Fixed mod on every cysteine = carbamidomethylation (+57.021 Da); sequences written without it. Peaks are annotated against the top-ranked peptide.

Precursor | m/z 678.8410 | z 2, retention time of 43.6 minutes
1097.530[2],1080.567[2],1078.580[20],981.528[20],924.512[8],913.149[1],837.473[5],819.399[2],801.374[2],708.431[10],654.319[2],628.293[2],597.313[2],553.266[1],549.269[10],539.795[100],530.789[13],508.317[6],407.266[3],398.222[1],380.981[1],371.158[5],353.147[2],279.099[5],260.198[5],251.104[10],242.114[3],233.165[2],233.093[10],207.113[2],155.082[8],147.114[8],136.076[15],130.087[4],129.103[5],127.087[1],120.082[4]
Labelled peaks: y(1) at 147.114, y(2) at 260.198, y(3) at 407.266, y(4) at 508.317, y(6) at 708.431, y(7) at 837.473, y(8) at 924.512, y(9) at 981.528, y(10) at 1078.580, y(10)(2+) at 539.795, y(11)(2+) at 597.313, b(2) at 279.099, y(1)-H2O at 129.103, y(1)-NH3 at 130.087, y(10)-H2O(2+) at 530.789, a(2) at 251.104, PG-CO internal at 127.087, PG internal at 155.082, PGS internal at 242.114, PGSE internal at 371.158, immonium F at 120.082, immonium Y at 136.076
Proposed peptide: YN[+0.9840]PGSESITFLK
Confidence: very high
Competing matches: nothing close
Mods: deamidation on N2
Elemental formula: C62H93N13O21
Calculated mass: 1355.6609 Da
Precursor error: +4.8 ppm
Explained intensity: 86%
Bonds covered: 10 of 11
Protein match: Oxysterols receptor LXR-alpha (NR1H3, Q13133)
Organism: Homo sapiens
Measured neutral mass: 1355.667 Da
Order not shown by the fragments: S7-I8

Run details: Sampled organism(s): Homo sapiens. Protease used: trypsin. Dissociation method: HCD.